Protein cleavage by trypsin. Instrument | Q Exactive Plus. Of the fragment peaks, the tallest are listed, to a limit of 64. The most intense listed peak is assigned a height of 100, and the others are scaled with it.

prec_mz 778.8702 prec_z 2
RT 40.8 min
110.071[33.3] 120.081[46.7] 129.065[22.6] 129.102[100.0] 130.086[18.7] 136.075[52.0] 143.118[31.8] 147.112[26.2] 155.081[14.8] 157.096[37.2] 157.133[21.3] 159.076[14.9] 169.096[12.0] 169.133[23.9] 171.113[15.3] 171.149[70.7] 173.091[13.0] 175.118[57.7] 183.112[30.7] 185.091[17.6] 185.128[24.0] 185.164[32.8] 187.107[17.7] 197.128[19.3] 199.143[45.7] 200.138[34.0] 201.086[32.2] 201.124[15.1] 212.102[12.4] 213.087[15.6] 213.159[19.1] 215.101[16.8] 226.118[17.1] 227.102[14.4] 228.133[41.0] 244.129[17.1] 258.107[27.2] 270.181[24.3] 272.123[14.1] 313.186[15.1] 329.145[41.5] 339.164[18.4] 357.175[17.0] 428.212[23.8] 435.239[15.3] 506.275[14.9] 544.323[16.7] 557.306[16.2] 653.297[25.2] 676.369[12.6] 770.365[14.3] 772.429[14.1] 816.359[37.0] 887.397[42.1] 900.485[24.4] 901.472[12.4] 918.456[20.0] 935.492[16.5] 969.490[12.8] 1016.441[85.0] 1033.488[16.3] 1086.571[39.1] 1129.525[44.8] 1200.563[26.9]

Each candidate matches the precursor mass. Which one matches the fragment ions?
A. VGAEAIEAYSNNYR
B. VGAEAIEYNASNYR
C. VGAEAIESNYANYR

VGAEAIEAYSNNYR, choice A. Ion matches (b and y): 11 for A, 9 for B and 9 for C.

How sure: almost certain, 99%
Peak annotations:
- 129.102: a2
- 136.075: imm Y
- 157.096: b2
- 175.118: y1
- 200.138: a3
- 228.133: b3
- 258.107: int GAE
- 272.123: int AEA
- 329.145: int GAEA
- 339.164: b4-H2O
- 357.175: b4
- 428.212: b5
- 653.297: y5
- 816.359: y6
- 887.397: y7
- 1016.441: y8
- 1129.525: y9
- 1200.563: y10